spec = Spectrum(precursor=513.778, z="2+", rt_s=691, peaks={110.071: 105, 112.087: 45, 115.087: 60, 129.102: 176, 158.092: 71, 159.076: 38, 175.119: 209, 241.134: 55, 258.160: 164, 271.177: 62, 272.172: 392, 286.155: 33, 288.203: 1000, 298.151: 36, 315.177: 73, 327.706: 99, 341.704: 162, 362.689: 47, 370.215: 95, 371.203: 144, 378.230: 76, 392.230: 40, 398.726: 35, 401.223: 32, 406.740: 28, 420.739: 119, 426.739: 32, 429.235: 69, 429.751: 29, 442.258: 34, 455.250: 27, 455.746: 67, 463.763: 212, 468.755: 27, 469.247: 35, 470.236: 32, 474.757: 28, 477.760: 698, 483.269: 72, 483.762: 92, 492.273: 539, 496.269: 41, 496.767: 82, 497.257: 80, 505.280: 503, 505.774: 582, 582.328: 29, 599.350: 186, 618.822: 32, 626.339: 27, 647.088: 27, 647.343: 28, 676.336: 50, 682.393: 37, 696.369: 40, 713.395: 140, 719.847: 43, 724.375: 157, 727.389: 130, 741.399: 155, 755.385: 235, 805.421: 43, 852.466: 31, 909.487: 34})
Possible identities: {"WVPSREPR": 0.99}
Modifications: none
Monoisotopic mass: 1025.5407 Da
Cleavages seen: 6 of 7
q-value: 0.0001
Source protein: TonB C-terminal domain-containing protein (Amuc_0285, B2UMS1)
Species: Akkermansia muciniphila
Precursor neutral mass: 1025.541 Da
Peak assignments: [(112.09, "imm R-NH3"), (158.09, "y1-NH3"), (175.12, "y1"), (258.16, "a2"), (272.17, "y2"), (286.16, "b2"), (362.69, "y6-NH3 2+"), (371.20, "y6 2+"), (420.74, "y7 2+"), (470.24, "b4"), (626.34, "b5"), (724.38, "y6-NH3"), (727.39, "a6"), (741.40, "y6"), (755.39, "b6")]

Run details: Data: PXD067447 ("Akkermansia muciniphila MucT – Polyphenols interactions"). Species of origin: Akkermansia muciniphila ATCC BAA-835. Cell pellets lysed by sonication in Tris buffer, proteins reduced, alkylated and trypsin digested; peptides analysed by nanoLC-MS/MS on an nLC1000 with an Orbitrap Exploris 480. Protein cleavage by trypsin. Data were collected with HCD fragmentation on Orbitrap Exploris 480.